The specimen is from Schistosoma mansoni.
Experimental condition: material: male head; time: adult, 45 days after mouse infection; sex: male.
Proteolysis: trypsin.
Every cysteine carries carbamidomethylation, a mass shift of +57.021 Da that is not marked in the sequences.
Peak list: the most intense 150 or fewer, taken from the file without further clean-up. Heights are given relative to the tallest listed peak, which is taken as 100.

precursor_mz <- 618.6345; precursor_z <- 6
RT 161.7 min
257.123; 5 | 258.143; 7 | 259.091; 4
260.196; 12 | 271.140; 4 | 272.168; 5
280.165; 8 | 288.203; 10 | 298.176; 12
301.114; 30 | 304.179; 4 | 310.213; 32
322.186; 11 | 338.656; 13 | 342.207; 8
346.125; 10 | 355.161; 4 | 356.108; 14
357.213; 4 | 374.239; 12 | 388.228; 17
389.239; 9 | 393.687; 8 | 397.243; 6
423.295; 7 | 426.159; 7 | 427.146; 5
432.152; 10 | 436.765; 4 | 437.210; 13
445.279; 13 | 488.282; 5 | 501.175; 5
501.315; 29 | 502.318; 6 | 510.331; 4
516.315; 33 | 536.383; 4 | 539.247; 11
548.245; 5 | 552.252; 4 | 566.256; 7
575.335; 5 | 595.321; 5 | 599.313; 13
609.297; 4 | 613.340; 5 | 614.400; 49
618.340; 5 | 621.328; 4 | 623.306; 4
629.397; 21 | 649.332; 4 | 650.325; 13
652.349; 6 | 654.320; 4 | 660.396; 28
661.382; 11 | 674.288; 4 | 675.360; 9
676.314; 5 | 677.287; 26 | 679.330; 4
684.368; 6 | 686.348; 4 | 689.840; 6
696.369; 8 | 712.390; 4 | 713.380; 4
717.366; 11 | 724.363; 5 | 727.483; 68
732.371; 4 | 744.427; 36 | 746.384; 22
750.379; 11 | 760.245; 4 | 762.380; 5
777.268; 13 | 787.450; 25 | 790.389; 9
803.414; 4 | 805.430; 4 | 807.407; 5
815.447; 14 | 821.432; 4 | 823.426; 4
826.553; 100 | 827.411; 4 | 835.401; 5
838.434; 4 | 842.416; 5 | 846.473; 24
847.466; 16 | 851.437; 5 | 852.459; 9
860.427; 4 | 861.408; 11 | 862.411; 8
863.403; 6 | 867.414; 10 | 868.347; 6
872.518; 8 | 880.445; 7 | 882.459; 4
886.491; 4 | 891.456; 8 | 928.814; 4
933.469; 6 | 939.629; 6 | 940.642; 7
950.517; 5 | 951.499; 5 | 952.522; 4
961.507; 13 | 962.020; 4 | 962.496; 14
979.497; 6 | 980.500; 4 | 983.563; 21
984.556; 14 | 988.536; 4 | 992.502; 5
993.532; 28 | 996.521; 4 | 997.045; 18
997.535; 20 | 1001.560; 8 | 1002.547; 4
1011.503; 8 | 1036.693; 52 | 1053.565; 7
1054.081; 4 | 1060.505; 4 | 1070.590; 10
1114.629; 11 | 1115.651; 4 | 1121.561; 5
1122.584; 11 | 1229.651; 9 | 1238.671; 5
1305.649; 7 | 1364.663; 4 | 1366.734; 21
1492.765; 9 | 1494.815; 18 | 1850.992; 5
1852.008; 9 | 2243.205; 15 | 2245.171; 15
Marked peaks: 260.196 y2; 374.239 y3; 445.279 y4; 516.315 y5; 629.397 y6; 744.427 y7; 872.518 y8; 436.765 y8++; 1001.560 y9; 1114.629 y10; 1229.651 y11; 1366.734 y12; 1494.815 y13; 805.430 y14++; 1850.992 y17; 961.507 y18++; 997.045 y19++; 1053.565 y20++; 2243.205 y21; 301.114 b3; 432.152 b4; 777.268 b7; 357.213 y3-NH3; 983.563 y9-H2O; 675.360 y12-NH3++; 952.522 y18-H2O++; 988.536 y19-NH3++; 501.175 b5-H2O; 760.245 b7-NH3; 257.123 int AAN; 271.140 int AAGA; 322.186 int AIH; 346.125 int SEE; 437.210 int DAIH; 1852.008 y17 iso1
Likeliest peptide: NADMSEEMQEDAIHIAAGAIDKHDLEKDIAANIK - 0.99
Modified residues: none
Elemental formula: C155H252N44O57S2
Calculated mass: 3705.7614 Da
Intensity explained: 26%
Backbone bonds with an ion: 21 of 33
Neutral mass: 3705.763 Da